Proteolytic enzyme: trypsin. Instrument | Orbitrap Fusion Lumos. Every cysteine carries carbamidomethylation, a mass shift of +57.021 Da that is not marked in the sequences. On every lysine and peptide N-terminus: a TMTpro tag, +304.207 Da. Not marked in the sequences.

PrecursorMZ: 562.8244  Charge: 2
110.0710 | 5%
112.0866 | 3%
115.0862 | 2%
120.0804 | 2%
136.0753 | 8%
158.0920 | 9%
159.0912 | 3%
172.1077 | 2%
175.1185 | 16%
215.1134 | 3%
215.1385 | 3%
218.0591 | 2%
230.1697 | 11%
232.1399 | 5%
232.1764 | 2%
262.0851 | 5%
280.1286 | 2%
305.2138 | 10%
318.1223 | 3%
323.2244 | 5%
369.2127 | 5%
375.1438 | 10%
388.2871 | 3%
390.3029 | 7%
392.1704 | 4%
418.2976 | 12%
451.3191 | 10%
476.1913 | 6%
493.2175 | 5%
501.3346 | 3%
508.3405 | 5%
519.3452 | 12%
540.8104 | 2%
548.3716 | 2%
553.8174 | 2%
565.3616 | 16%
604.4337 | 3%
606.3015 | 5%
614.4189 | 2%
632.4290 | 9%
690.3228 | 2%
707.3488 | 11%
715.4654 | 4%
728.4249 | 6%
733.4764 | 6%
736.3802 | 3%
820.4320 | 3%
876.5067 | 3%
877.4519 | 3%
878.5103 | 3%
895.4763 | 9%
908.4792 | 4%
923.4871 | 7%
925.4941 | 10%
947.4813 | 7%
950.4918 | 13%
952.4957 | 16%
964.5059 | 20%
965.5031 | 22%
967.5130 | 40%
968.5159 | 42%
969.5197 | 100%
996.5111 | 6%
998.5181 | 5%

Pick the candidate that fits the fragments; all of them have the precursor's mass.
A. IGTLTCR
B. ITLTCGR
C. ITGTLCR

B

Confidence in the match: 99%
Peak identities:
112.0866	R-NH3 immonium
158.0920	y1-NH3
175.1185	y1
215.1134	y2-NH3
232.1399	y2
305.2138	tag ion
375.1438	y3-NH3
390.3029	a1
392.1704	y3
418.2976	b1
476.1913	y4-NH3
493.2175	y4
501.3346	b2-H2O
519.3452	b2
553.8174	prec-H2O(2+)
604.4337	a3
606.3015	y5
614.4189	b3-H2O
632.4290	b3
690.3228	y6-NH3
707.3488	y6
715.4654	b4-H2O
733.4764	b4